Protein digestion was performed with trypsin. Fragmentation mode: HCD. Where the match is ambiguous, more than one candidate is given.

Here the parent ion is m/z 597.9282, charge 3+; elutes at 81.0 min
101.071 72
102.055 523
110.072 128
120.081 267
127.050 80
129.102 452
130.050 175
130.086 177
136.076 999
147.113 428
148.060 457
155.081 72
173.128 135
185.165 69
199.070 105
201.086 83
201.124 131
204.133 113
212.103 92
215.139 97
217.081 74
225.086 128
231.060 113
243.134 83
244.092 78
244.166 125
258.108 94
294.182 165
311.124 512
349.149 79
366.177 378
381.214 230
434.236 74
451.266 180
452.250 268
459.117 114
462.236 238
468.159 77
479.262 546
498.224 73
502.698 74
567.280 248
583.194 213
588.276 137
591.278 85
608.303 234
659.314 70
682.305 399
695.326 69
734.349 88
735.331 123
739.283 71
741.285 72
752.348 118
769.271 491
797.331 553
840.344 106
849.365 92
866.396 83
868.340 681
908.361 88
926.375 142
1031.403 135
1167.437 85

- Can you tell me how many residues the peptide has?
  It has 17 residues.

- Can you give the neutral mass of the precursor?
  In daltons, 1790.763, from (m/z − 1.00728) × 3.

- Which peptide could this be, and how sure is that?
  PGPNIESGNEDDDASFK (0.99)

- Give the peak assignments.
  102.055: Imm-E
120.081: Imm-F
129.102: y1-H2O
130.086: y1-NH3
147.113: y1
155.081: b2
199.070: int. ES-H2O
212.103: int. PN
215.139: int. IE-CO
217.081: int. ES
231.060: int. DD
243.134: int. IE
244.092: int. NE
294.182: y2
349.149: b4-NH3
366.177: b4
381.214: y3
434.236: y4-H2O
451.266: a5
452.250: y4
462.236: b5-NH3
479.262: b5
567.280: y5
591.278: b6-NH3
608.303: b6
682.305: y6
734.349: b8-H2O
735.331: b8-NH3
797.331: y7
866.396: b9
908.361: y8-H2O
926.375: y8
1167.437: y11-NH3